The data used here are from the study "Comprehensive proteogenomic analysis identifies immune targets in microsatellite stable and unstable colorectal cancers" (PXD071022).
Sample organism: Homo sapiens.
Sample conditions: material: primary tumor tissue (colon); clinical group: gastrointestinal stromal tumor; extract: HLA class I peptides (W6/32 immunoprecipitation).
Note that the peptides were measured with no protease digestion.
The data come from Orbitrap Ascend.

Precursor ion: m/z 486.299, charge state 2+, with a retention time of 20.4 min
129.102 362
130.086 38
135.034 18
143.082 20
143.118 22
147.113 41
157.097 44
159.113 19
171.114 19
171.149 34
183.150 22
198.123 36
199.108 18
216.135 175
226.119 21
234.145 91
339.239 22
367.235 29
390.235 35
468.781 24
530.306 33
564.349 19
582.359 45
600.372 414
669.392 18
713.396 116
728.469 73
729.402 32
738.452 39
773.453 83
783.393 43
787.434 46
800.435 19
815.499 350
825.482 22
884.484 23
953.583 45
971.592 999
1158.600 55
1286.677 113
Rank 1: GVSKPIGVSK (0.99)
PTMs: none | Elemental formula: C43H78N12O13 | Calculated monoisotopic mass: 970.5811 Da | Intensity explained: 78% | Backbone bonds with an ion: 6 of 9 | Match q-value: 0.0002 | Source protein: Zinc finger protein 512B (ZNF512B, Q96KM6) | Location: 187-196
Identified fragments:
129.102: a2
130.086: y1-NH3
143.118: int. IG-CO
147.113: y1
157.097: b2
171.114: int. IG
216.135: a3
226.119: b3-H2O
234.145: y2
339.239: int. KPI
367.235: int. PIGV
390.235: y4
564.349: b6-H2O
582.359: b6
600.372: y6
728.469: y7
738.452: b8
815.499: y8
825.482: b9
971.592: precursor